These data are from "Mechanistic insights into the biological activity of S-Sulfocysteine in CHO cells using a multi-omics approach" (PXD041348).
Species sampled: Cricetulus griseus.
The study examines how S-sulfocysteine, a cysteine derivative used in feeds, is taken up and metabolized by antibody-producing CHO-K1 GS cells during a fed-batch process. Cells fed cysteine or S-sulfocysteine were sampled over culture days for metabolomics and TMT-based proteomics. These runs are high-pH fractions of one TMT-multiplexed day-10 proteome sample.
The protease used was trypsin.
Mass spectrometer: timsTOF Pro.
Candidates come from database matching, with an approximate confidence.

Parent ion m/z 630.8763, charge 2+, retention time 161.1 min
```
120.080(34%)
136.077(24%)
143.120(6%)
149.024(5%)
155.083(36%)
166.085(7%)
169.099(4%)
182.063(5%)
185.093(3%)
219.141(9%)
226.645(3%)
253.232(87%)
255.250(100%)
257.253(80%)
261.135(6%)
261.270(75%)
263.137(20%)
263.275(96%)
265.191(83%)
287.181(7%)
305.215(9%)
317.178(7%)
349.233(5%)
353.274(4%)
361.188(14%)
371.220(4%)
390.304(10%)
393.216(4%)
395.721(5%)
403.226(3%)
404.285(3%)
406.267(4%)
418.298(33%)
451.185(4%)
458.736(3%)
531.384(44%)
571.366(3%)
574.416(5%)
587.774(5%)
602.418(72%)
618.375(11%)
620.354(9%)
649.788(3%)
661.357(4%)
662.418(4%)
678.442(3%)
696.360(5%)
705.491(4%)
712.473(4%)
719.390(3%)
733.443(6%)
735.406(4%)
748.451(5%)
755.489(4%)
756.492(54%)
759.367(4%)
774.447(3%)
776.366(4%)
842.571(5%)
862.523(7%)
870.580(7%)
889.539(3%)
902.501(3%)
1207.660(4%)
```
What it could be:
- [TMTpro]-ILAPGIEPF (prob. 98%)
Elemental formula: C55[13C]7H98N10[15N]2O15; Theoretical neutral mass: 1259.7450 Da; Precursor error: -5.5 ppm; Backbone bonds with an ion: 6 of 8; Termini: one end was not made by the enzyme
Identified fragments: 120.080 = immonium F; 166.085 = y1+; 263.137 = y2+; 305.215 = tag ion; 390.304 = a1+; 418.298 = b1+; 531.384 = b2+; 574.416 = a3+; 602.418 = b3+; 756.492 = b5+